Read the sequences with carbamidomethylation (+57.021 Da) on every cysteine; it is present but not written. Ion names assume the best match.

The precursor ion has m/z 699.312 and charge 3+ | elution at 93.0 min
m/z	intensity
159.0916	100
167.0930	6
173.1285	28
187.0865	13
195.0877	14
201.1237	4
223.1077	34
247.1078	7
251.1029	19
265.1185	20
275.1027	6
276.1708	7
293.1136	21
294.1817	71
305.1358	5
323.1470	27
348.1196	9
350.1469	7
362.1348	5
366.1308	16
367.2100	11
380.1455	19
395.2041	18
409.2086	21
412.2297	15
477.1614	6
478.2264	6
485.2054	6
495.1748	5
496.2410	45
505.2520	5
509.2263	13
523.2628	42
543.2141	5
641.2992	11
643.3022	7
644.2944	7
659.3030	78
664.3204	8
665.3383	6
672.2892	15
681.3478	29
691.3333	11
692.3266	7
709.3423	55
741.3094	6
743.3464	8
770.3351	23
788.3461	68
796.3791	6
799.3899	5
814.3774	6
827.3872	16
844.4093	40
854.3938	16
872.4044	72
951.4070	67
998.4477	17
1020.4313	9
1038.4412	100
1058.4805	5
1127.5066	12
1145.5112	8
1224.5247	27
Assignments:
294.1817  y2
409.2086  y3
496.2410  y4
659.3030  y5
788.3461  y6
951.4070  y7
1038.4412  y8
1224.5247  y9
201.1237  b2
395.2041  b4
523.2628  b5
709.3423  b6
872.4044  b7
1058.4805  b8
1145.5112  b9
276.1708  y2-H2O
478.2264  y4-H2O
641.2992  y5-H2O
770.3351  y6-H2O
1020.4313  y8-H2O
505.2520  b5-H2O
691.3333  b6-H2O
854.3938  b7-H2O
1127.5066  b9-H2O
173.1285  a2
367.2100  a4
681.3478  a6
844.4093  a7
167.0930  GH-CO internal
195.0877  GH internal
223.1077  SY-CO internal
251.1029  SY internal
265.1185  YE-CO internal
275.1027  YE-H2O internal
293.1136  YE internal
323.1470  GHQ internal
348.1196  YSD-H2O internal
362.1348  SYE-H2O internal
366.1308  YSD internal
380.1455  SYE internal
495.1748  EYSD internal
509.2263  GHQW internal
159.0916  immonium W
Likeliest peptide: SIGHQWYWSYEYSDFK
How sure: near certain, 99%
Also possible: -
Modified residues: none; Formula: C101H126N22O28; Cleavages seen: 12 of 15; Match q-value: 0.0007; Precursor neutral mass: 2094.914 Da; Order taken from the database: S1-I2, G3-H4, F15-K16

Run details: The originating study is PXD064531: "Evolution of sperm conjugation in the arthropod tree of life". Conditions of this sample: organism: Lepyronia quadrangularis; material: spermatostyles (pooled from several males); extract: SDS-PAGE gel slice, in-gel tryptic digest; fraction: gel slice 3. Proteolysis was carried out with trypsin. The mass spectrometer was Orbitrap Fusion Lumos.